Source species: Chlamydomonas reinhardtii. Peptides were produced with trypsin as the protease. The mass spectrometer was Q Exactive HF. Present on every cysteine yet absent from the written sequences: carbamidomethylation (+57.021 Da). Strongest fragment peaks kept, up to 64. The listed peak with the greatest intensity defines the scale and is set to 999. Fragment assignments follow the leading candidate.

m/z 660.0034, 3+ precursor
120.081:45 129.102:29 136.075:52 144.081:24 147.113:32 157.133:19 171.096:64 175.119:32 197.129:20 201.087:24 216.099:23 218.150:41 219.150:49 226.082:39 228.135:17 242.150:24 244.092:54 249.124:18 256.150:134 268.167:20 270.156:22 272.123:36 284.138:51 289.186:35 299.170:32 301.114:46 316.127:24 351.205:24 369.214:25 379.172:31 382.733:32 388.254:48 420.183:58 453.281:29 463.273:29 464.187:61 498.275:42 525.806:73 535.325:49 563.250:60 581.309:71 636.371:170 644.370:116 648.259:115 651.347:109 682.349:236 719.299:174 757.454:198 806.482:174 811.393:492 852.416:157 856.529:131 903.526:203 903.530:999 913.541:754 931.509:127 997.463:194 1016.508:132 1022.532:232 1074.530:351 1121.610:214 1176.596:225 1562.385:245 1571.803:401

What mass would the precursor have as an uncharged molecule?
The m/z less the proton mass (1.00728), all multiplied by 3, is 1976.988 Da.

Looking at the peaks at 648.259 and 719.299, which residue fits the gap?
A gap of 71.040 fits alanine (A), residue mass 71.037.

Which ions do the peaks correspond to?
imm. F at 120.081, y1-H2O at 129.102, y1 at 147.113, a2 at 216.099, y2 at 218.150, b2-H2O at 226.082, int. VAA at 242.150, b2 at 244.092, y5(2+) at 268.167, int. AEA at 272.123, y3 at 289.186, int. AIN at 299.170, b3 at 301.114, int. PGLT at 369.214, y4 at 388.254, y5 at 535.325, y6 at 636.371, b6 at 648.259, b7 at 719.299, y8 at 806.482, y9 at 903.530

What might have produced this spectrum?
DQGFAEAINEPGLTFVAAK, probability 99%

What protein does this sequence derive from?
Aspartic proteinase (chlapsin, Q7XB41), residues 161 to 179 (not unique: other genes encoding it, 1).